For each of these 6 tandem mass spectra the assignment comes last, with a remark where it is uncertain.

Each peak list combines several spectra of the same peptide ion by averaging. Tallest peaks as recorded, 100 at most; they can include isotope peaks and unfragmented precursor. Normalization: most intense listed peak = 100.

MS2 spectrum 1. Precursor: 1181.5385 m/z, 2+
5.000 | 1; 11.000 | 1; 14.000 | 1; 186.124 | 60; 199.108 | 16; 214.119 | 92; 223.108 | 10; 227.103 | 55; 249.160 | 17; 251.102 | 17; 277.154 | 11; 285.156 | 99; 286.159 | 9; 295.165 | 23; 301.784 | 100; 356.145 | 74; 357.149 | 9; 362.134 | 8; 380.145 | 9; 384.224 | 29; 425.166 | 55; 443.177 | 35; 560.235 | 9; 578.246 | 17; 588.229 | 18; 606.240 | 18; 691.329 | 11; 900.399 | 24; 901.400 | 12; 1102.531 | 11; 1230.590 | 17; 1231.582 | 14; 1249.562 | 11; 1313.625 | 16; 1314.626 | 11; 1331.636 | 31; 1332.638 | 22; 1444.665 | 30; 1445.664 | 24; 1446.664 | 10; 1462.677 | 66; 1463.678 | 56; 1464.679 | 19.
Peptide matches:
1) NVAVFDTAFHQTMPEESYLY 0.90
Annotated peaks: 186.12 [a2], 199.11 [PE-28 internal], 214.12 [b2], 223.11 [SY-28 internal], 227.10 [PE internal], 251.10 [SY internal], 277.15 [y2-18], 285.16 [b3], 286.16 [b3 iso1], 295.17 [y2], 356.15 [PEE internal], 357.15 [PEE internal iso1], 362.13 [ESY-18 internal], 380.15 [ESY internal], 384.22 [b4], 443.18 [PEES internal], 606.24 [PEESY internal], 900.40 [y7], 901.40 [y7 iso1], 1102.53 [b10], 1230.59 [b11], 1231.58 [b11 iso1], 1313.63 [b12-18], 1314.63 [b12-18 iso1], 1331.64 [b12], 1332.64 [b12 iso1], 1444.67 [b13-18], 1445.66 [b13-18 iso1], 1446.66 [b13-18 iso2], 1462.68 [b13], 1463.68 [b13 iso1], 1464.68 [b13 iso2]

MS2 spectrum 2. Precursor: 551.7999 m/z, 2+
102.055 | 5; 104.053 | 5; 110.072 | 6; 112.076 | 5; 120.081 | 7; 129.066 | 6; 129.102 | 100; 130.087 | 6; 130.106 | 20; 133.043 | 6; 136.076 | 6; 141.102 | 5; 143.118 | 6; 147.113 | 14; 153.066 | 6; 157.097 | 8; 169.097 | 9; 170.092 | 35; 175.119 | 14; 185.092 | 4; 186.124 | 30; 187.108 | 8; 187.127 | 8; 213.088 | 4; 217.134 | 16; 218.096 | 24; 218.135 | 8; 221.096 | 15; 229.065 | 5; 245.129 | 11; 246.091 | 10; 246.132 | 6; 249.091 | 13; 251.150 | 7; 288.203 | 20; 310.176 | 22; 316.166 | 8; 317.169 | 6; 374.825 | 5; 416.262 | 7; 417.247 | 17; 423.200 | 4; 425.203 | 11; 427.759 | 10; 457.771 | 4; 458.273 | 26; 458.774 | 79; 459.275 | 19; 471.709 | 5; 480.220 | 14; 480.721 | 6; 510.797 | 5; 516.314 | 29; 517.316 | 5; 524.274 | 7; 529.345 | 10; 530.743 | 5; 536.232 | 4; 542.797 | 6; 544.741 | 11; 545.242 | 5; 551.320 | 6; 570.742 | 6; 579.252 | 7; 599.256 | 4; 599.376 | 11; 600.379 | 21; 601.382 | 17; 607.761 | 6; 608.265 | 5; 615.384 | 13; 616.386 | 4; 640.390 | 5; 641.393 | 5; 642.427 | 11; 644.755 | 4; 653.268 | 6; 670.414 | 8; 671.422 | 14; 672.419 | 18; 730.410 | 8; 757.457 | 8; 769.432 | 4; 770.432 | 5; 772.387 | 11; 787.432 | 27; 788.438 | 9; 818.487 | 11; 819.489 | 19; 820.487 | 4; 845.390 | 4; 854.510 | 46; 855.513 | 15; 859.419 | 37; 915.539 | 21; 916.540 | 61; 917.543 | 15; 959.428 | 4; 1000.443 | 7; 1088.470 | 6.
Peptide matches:
1) M(ox)TPDIILQR 0.85
2) something unlisted 0.15
Annotated peaks: 104.05 [imm M], 175.12 [y1], 185.09 [b2-64], 221.10 [a2], 249.09 [b2], 416.26 [y3], 427.76 [y7(2+)], 529.35 [y4], 542.80 [precursor-18(2+)], 642.43 [y5], 757.46 [y6], 854.51 [y7], 855.51 [y7 iso1]

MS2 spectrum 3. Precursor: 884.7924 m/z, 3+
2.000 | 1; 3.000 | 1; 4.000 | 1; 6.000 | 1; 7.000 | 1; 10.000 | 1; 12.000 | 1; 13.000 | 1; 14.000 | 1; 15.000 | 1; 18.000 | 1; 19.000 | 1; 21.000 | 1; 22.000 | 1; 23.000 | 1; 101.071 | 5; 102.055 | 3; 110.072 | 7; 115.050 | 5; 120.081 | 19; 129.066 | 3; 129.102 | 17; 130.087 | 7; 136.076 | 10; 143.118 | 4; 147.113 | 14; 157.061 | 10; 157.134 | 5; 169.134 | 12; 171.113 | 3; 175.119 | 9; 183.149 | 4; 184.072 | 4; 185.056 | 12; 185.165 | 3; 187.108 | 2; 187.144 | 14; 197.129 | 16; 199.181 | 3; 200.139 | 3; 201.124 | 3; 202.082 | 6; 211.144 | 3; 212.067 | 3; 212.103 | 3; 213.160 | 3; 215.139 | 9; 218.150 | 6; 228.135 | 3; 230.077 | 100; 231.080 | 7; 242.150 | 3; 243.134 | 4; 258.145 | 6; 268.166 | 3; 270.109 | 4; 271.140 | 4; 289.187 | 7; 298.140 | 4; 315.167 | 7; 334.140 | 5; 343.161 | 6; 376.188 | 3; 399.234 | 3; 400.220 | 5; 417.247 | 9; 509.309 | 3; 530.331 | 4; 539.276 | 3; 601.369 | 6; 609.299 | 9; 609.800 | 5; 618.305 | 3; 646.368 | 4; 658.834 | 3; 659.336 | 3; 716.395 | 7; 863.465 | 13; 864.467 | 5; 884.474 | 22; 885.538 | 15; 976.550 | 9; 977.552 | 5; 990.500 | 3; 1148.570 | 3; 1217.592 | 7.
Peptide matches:
1) N(deam)NIPVIAQHTGADSASVIFDAIQAAK 0.55
2) NN(deam)IPVIAQHTGADSASVIFDAIQAAK 0.45
Same sequence; the site is what is uncertain.
Annotated peaks for the first candidate: 101.07 [imm Q], 110.07 [imm H], 120.08 [imm F], 129.07 [GA internal], 129.10 [y1-18], 130.09 [y1-17], 147.11 [y1], 169.13 [PV-28 internal], 183.15 [IP-28 internal], 185.17 [VI-28 internal], 187.11 [SV internal], 197.13 [PV internal], 200.14 [y2-18], 201.12 [y2-17], 202.08 [a2], 211.14 [IP internal], 212.07 [b2-18], 213.16 [VI internal], 218.15 [y2], 228.14 [NI internal], 230.08 [b2], 231.08 [b2 iso1], 242.15 [IQ internal], 258.15 [ASV internal], 271.14 [QAA internal], 289.19 [y3], 315.17 [a3], 334.14 [FDA internal], 343.16 [b3], 376.19 [IFD internal], 399.23 [y4-18], 400.22 [y4-17], 417.25 [y4], 509.31 [PVIAQ internal], 530.33 [y5], 539.28 [b5], 601.37 [y6], 646.37 [PVIAQH internal], 716.40 [y7], 863.47 [y8], 864.47 [y8 iso1], 976.55 [y9], 977.55 [y9 iso1]

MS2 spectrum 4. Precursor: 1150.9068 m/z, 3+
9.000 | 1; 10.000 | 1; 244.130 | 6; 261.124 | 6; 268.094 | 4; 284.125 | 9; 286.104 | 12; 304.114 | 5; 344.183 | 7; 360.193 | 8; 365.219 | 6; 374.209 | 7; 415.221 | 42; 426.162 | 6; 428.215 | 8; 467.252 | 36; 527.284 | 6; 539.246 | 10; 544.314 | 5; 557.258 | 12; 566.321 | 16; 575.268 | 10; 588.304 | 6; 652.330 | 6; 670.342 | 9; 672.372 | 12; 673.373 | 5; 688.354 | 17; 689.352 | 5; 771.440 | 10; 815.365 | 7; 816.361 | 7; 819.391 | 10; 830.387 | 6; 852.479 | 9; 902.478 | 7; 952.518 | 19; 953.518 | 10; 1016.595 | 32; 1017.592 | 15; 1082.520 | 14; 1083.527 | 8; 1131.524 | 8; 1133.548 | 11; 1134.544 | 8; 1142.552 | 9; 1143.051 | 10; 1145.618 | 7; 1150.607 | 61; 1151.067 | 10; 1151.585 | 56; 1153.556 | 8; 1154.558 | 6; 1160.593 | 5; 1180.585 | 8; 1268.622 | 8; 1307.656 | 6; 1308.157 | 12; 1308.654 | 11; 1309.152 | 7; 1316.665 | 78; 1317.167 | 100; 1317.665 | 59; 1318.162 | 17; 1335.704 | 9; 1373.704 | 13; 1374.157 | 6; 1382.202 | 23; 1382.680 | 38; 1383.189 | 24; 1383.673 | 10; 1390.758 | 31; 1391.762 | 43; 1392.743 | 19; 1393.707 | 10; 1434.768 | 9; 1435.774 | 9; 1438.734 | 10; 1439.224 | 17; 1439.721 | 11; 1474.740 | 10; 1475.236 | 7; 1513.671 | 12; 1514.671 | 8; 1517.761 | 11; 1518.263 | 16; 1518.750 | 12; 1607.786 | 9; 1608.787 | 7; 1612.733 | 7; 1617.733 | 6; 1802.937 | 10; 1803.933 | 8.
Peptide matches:
1) N(deam)STLSALMPSETSSQISNATNGIEPPRGYVSIK 0.90
Annotated peaks: 286.10 [b3-18], 304.11 [b3], 557.26 [b6-18], 575.27 [b6], 670.34 [b7-18], 688.35 [b7], 689.35 [b7 iso1], 819.39 [b8], 1016.60 [y9], 1017.59 [y9 iso1], 1145.62 [y10], 1307.66 [y25-18(2+)], 1308.16 [y25-17(2+)], 1308.65 [y25-17(2+) iso1], 1309.15 [y25-17(2+) iso2], 1316.67 [y25(2+)], 1317.17 [y25(2+) iso1], 1317.67 [y25(2+) iso2], 1318.16 [y25(2+) iso3], 1382.20 [y26(2+)], 1382.68 [y26(2+) iso1], 1383.19 [y26(2+) iso2], 1383.67 [y26(2+) iso3], 1438.73 [y27(2+)], 1439.22 [y27(2+) iso1], 1439.72 [y27(2+) iso2], 1517.76 [y29(2+)], 1518.26 [y29(2+) iso1], 1518.75 [y29(2+) iso2], 1802.94 [y17], 1803.93 [y17 iso1]

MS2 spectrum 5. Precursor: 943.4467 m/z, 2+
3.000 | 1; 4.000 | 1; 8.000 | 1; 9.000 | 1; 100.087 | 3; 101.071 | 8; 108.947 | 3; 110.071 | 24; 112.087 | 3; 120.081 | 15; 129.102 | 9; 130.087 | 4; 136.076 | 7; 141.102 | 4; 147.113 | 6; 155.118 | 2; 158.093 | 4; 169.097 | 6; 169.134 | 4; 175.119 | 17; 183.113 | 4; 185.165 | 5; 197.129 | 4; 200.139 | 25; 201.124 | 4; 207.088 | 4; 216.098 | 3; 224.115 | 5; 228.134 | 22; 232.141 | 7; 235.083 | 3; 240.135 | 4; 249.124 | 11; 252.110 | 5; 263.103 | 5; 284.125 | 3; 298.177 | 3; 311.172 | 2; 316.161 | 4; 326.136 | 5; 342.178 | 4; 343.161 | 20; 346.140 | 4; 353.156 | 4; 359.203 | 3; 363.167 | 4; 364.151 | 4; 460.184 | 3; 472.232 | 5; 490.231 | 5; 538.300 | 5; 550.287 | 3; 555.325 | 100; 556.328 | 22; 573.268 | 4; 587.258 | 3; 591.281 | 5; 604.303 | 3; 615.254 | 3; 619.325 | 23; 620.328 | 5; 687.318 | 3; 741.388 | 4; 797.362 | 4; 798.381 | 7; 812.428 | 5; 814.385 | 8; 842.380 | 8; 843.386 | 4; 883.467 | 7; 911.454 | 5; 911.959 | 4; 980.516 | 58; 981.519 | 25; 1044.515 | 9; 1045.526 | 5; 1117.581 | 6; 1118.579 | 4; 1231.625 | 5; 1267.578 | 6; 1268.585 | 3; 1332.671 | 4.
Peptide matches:
1) NIDFTNHPAAADPVTM(ox)R 0.90
Annotated peaks: 110.07 [imm H], 112.09 [imm R-17], 120.08 [imm F], 158.09 [y1-17], 175.12 [y1], 200.14 [a2], 228.13 [b2], 240.14 [PAA internal], 284.13 [ADP internal], 298.18 [PVT internal], 311.17 [PAAA internal], 326.14 [b3-17], 343.16 [b3], 346.14 [DFT-18 internal], 353.16 [TNH internal], 359.20 [y3-64], 363.17 [FTN internal], 364.15 [DFT internal], 490.23 [b4], 555.33 [y5-64], 556.33 [y5-64 iso1], 573.27 [b5-18], 591.28 [b5], 619.33 [y5], 620.33 [y5 iso1], 741.39 [y7-64], 812.43 [y8-64], 814.39 [a7], 842.38 [b7], 843.39 [b7 iso1], 883.47 [y9-64], 911.45 [precursor-64(2+)], 911.96 [precursor-64(2+) iso1], 980.52 [y10-64], 981.52 [y10-64 iso1], 1044.52 [y10], 1045.53 [y10 iso1], 1117.58 [y11-64], 1118.58 [y11-64 iso1], 1231.63 [y12-64], 1267.58 [b12], 1268.59 [b12 iso1], 1332.67 [y13-64]

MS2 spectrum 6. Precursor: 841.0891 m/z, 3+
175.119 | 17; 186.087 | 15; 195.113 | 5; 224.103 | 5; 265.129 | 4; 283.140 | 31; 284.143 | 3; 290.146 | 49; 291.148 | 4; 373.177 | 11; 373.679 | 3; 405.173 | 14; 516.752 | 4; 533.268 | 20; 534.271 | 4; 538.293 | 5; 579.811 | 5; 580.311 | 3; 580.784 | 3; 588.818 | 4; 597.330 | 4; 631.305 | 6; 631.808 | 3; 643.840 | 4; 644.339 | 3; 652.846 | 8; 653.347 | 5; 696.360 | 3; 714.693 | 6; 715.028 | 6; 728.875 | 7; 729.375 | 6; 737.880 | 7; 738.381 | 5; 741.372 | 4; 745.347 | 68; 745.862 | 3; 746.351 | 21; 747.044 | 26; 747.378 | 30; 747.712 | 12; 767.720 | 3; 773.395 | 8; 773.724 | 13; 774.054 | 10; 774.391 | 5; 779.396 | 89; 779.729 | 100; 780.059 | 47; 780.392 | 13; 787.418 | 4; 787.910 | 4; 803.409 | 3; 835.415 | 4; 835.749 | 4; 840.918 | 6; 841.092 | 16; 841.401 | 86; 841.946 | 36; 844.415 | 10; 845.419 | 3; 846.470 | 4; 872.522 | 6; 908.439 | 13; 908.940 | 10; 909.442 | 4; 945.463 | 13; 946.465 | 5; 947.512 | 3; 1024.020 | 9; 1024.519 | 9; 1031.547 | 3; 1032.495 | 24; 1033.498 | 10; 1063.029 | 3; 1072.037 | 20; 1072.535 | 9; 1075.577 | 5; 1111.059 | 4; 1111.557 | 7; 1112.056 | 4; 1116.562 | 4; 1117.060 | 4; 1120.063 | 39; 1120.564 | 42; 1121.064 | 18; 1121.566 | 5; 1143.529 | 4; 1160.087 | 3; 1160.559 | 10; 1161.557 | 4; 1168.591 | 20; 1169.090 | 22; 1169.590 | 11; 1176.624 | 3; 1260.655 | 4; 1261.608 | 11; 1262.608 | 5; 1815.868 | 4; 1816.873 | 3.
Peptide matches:
1) NAPPPTKPVETQTQSTVPDKN(deam)DR 0.99
Annotated peaks: 175.12 [y1], 186.09 [b2], 195.11 [PP internal], 265.13 [b3-18], 283.14 [b3], 284.14 [b3 iso1], 290.15 [y2], 291.15 [y2 iso1], 373.18 [y6(2+)], 373.68 [y6(2+) iso1], 405.17 [y3], 516.75 [y9(2+)], 533.27 [y4], 534.27 [y4 iso1], 580.78 [y10(2+)], 631.31 [y11(2+)], 631.81 [y11(2+) iso1], 745.35 [y6], 745.86 [y13(2+)], 746.35 [y6 iso1], 747.04 [y20(3+)], 747.38 [y20(3+) iso1], 747.71 [y20(3+) iso2], 779.40 [y21(3+)], 779.73 [y21(3+) iso1], 780.06 [y21(3+) iso2], 780.39 [y21(3+) iso3], 835.42 [precursor-17(3+)], 835.75 [precursor-17(3+) iso1], 841.09 [precursor(3+)], 844.42 [y7], 845.42 [y7 iso1], 908.44 [y16(2+)], 908.94 [y16(2+) iso1], 909.44 [y16(2+) iso2], 945.46 [y8], 946.47 [y8 iso1], 1031.55 [b10], 1032.50 [y9], 1033.50 [y9 iso1], 1111.06 [y20-18(2+)], 1111.56 [y20-17(2+)], 1112.06 [y20-17(2+) iso1], 1116.56 [b21(2+)], 1117.06 [b21(2+) iso1], 1120.06 [y20(2+)], 1120.56 [y20(2+) iso1], 1121.06 [y20(2+) iso2], 1121.57 [y20(2+) iso3], 1143.53 [y10-17], 1160.56 [y10], 1161.56 [y10 iso1], 1168.59 [y21(2+)], 1169.09 [y21(2+) iso1], 1169.59 [y21(2+) iso2], 1260.66 [b12], 1261.61 [y11], 1262.61 [y11 iso1], 1815.87 [y16], 1816.87 [y16 iso1]

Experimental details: The specimen is from Escherichia coli. Frag. method: HCD.